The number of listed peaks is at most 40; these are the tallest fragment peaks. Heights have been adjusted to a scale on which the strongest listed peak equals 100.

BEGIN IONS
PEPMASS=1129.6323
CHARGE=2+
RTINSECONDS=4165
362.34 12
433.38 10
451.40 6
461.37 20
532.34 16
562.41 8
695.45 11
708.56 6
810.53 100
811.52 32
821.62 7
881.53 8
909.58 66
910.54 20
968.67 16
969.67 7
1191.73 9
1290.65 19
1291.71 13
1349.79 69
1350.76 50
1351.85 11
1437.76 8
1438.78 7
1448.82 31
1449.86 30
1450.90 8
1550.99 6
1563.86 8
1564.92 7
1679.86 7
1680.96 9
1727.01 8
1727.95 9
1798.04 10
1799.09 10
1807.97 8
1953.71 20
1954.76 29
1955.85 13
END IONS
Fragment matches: y1 451.40, y3 708.56, y4 821.62, y5 968.67, y9 1349.79, y10 1448.82, y11 1563.86, y12 1727.01, y13 1798.04, b1 362.34, b2 461.37, b3 532.34, b4 695.45, b5 810.53, b6 909.58, b9 1191.73, b10 1290.65, b11 1437.76, b12 1550.99, b13 1679.86, b14 1807.97, y2-NH3 562.41, a6 881.53, a2 or y1-H2O 433.38, b5 isotope 811.52, b6 isotope 910.54, y5 isotope 969.67, b10 isotope 1291.71, y9 isotope 1350.76, b11 isotope 1438.78, y10 isotope 1449.86, y11 isotope 1564.92, b13 isotope 1680.96, y12 isotope 1727.95, y13 isotope 1799.09
Rank 1: [iTRAQ8plex]-GVAYDVPNAVFLEQK[iTRAQ8plex]
ID confidence: 99%
Modified residues: an iTRAQ 8-plex tag on the N-terminus and an iTRAQ 8-plex tag on K15
Mass error: -3.0 ppm
Explained intensity: 89%
Backbone bonds with an ion: 12 of 14
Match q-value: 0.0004
Source protein: Lanosterol 14-alpha demethylase (Cyp51a1, Q64654)
Location: 142-156
Neutral mass: 2257.250 Da

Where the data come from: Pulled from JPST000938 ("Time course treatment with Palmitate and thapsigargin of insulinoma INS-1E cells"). The specimen is from Rattus rattus. Proteolysis was carried out with trypsin. Instrument: LTQ Orbitrap Velos, CID. Expect fragment mass errors of up to 0.5 m/z.